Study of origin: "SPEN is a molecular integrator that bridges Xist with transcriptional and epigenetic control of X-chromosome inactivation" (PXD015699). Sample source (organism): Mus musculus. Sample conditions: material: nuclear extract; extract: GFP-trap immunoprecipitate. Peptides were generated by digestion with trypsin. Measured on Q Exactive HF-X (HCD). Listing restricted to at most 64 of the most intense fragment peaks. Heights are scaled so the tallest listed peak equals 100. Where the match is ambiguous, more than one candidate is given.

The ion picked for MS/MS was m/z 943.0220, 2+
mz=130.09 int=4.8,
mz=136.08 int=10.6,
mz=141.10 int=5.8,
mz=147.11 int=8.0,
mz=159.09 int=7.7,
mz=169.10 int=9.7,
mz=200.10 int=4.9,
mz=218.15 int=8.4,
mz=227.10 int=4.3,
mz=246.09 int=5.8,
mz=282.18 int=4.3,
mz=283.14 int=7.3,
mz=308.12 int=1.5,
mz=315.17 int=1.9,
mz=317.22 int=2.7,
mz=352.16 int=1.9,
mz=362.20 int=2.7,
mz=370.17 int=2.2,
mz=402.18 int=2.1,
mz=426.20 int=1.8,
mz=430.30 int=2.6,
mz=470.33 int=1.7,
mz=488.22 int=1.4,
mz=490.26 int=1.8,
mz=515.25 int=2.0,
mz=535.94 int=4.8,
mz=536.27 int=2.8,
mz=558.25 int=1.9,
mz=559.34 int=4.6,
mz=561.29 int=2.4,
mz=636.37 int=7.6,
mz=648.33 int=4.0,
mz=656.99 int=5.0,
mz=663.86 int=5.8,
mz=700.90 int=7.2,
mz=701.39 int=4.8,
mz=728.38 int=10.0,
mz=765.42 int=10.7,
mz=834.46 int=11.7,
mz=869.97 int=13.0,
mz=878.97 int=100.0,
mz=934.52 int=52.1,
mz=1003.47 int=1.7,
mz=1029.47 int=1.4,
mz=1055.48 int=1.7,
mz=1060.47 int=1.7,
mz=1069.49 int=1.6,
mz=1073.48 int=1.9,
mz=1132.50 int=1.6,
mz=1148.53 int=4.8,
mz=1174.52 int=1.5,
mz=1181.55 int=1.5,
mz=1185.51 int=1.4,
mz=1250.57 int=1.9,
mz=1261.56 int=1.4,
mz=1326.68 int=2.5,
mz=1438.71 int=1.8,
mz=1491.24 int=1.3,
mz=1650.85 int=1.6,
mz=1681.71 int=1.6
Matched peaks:
* 147.11 = y1
* 218.15 = y2
* 317.22 = y3
* 430.30 = y4
* 559.34 = y5
* 636.37 = y11++
* 700.90 = y12++
* 765.42 = y13++
* 663.86 = b11++
* 728.38 = b12++
* 834.46 = b14++
* 869.97 = b15++
* 130.09 = y1-NH3
* 1438.71 = b12-NH3
* 1650.85 = b14-NH3
* 934.52 = precursor-NH3++
Possible sequences:
1. LIEEETARRVEELVAK - high
PTMs: none
Explained intensity: 39%
Cleavages seen: 8 of 15
Protein's organism: Mus musculus
Neutral mass: 1884.029 Da
Order taken from the database: L1-E3, T6-E11